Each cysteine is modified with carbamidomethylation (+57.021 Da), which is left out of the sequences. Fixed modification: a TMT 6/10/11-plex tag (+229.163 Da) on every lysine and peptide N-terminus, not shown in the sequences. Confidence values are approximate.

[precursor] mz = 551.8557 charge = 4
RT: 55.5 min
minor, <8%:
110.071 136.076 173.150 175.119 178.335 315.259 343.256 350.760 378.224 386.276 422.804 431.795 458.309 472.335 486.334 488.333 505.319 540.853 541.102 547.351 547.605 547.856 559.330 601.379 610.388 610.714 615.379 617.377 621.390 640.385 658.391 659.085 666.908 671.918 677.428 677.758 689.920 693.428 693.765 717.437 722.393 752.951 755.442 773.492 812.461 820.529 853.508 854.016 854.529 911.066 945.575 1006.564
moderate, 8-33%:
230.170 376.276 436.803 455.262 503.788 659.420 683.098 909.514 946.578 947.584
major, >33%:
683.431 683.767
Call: IKATVEELKEK, 99%
PTMs: only the fixed ones; Formula: C89[13C]16H182N18[15N]4O27; Error: -1.2 ppm; Intensity explained: 25%; Taxon: Homo sapiens; Order not fixed by the main ion series: none
Annotation:
mz,ion
376.276,y1
505.319,y2
431.795,y3++
488.333,y4++
617.377,y6++
666.908,y7++
717.437,y8++
752.951,y9++
621.390,y10+++
343.256,b1
350.760,b2++
386.276,b3++
436.803,b4++
486.334,b5++
615.379,b7++
671.918,b8++
610.388,b10+++
658.391,y7-NH3++
315.259,a1
547.351,p-H2O++++
547.605,p-NH3++++
230.170,tag ion
547.856,p-NH3++++ isotope

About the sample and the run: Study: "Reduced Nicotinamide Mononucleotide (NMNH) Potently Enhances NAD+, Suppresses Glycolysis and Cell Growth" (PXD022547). The specimen is from Homo sapiens. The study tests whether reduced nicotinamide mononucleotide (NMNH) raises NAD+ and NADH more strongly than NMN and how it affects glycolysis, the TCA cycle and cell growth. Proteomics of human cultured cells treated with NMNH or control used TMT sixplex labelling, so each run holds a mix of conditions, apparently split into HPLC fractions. Sample details: material: cultured cells. The proteins underwent trypsin digestion. Measured on Orbitrap Fusion Lumos (HCD).